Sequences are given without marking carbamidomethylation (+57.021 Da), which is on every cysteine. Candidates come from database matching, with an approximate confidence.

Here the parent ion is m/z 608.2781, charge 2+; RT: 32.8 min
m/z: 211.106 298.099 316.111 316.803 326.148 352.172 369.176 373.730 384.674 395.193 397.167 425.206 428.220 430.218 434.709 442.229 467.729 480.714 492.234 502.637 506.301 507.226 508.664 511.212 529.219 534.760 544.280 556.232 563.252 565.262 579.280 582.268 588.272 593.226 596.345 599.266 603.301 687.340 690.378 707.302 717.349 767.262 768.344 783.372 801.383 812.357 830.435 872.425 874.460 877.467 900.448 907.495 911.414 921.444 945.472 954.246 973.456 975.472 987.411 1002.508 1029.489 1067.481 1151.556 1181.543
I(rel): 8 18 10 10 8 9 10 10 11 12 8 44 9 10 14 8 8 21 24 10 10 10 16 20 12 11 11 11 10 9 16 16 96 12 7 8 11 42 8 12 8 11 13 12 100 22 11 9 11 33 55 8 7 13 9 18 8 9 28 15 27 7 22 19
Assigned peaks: 425.206 [y3 +SYR], 588.272 [y4 +Y], 687.340 [y5 +V], 801.383 [y6 +N], 900.448 [y7 +V], 1029.489 [y8 +E], 316.111 [b3 +EGE], 529.219 [b5 +VN], 783.372 [y6-18], 298.099 [b3-18], 397.167 [b4-18], 511.212 [b5-18]
Peptide: EGEVNVYSYR - almost certain, 99%
Modified residues: none; Chemical formula: C53H78N14O19; Explained intensity: 41%; Bond coverage: 6 of 9; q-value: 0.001; Observed mass: 1214.542 Da; Peptide ends: one end was not made by the enzyme; Order taken from the database: E1-G2, S8-R10

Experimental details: The protease used was trypsin. Instrument: timsTOF Pro.